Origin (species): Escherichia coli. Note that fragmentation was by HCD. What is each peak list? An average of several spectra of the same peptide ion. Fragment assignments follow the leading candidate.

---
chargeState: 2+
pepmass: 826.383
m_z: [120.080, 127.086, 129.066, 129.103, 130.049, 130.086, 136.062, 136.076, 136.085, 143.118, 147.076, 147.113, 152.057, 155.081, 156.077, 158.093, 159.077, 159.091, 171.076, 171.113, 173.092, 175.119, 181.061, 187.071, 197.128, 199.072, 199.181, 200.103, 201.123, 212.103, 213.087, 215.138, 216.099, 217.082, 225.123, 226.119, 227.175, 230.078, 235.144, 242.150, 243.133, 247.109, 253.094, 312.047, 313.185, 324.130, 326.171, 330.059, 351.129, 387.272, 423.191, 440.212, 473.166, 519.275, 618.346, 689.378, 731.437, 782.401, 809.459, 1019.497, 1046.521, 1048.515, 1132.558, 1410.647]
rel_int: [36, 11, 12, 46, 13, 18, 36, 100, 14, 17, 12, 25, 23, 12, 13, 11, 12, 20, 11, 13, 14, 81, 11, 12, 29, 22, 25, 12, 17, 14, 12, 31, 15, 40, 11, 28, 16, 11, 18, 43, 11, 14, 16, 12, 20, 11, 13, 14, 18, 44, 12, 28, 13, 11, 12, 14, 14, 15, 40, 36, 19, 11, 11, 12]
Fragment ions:
- 175.119: y1
- 519.275: y4
- 618.346: y5
- 689.378: y6
- 1019.497: y9
- 1132.558: y10
- 217.082: b2
- 158.093: y1-NH3
- 199.072: b2-H2O
Proposed peptide: TDSTN[Deamidated]LSQDAVNMVR (99%)
Modified residues: deamidation on N5; Molecular formula: C65H110N20O28S; Protein match: DNA topoisomerase 1 (topA, P06612); Location: 322-336; Taxon: Escherichia coli; Residues the ladder does not order: T1-D2, S3-N5, S7-D9, N12-V14